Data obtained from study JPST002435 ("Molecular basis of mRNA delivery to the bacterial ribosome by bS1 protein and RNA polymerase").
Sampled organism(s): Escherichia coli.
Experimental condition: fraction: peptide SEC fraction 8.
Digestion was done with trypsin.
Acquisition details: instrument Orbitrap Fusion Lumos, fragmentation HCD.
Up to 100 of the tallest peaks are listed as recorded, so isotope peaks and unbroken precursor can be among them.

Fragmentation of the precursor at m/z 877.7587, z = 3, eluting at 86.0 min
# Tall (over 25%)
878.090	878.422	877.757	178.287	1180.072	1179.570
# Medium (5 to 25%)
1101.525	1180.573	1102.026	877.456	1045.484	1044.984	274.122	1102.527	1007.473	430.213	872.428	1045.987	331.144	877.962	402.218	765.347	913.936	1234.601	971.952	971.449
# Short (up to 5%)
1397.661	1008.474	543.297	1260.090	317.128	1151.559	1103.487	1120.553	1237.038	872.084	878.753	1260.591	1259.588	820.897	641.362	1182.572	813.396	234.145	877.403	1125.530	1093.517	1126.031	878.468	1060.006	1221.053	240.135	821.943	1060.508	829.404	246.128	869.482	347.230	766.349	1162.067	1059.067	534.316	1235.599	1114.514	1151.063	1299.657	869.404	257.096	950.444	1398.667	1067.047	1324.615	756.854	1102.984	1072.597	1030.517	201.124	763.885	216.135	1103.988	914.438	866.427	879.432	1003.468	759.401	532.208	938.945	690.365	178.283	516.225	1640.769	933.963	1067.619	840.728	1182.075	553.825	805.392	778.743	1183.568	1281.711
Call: LC[Carbamidomethyl]GVIFDWDKYNLELC[Carbamidomethyl]EEISK
Chance of being right: 0.99
Modified residues: carbamidomethylation on C2 and carbamidomethylation on C16 | Molecular formula: C118H179N27O37S2 | Error: +5.5 ppm | Share of listed intensity explained: 76% | Bond coverage: 15 of 20 | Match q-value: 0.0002 | Organism: Escherichia coli | Stretches of unproven order: D9-K10, E14-L15, C16-E18, S20-K21
Assignments:
- int(IS), 201.124
- y2-18, 216.135
- y2, 234.145
- a2, 246.128
- b2, 274.122
- int(C[Carbamidomethyl]GV), 317.128
- b3, 331.144
- y3, 347.230
- a4, 402.218
- b4, 430.213
- int(ELC[Carbamidomethyl]E), 532.208
- b5, 543.297
- b6, 690.365
- y6, 765.347
- y6 M+1, 766.349
- b7, 805.392
- y13^2, 820.897
- parent-17^3, 872.084
- parent^3, 877.757
- parent^3 M+1, 878.090
- parent^3 M+2, 878.422
- parent^3 M+3, 878.753
- y14^2, 913.936
- y14^2 M+1, 914.438
- b15^2, 933.963
- y15^2, 971.449
- y15^2 M+1, 971.952
- y8, 1007.473
- y8 M+1, 1008.474
- y16^2, 1044.984
- y16^2 M+1, 1045.484
- y16^2 M+2, 1045.987
- y17^2, 1101.525
- y17^2 M+1, 1102.026
- y17^2 M+2, 1102.527
- y9, 1120.553
- y18^2, 1151.063
- y18^2 M+1, 1151.559
- y19^2, 1179.570
- y19^2 M+1, 1180.072
- y19^2 M+2, 1180.573
- b10, 1234.601
- b10 M+1, 1235.599
- y20^2, 1259.588
- y20^2 M+1, 1260.090
- y20^2 M+2, 1260.591
- b11, 1397.661
- b11 M+1, 1398.667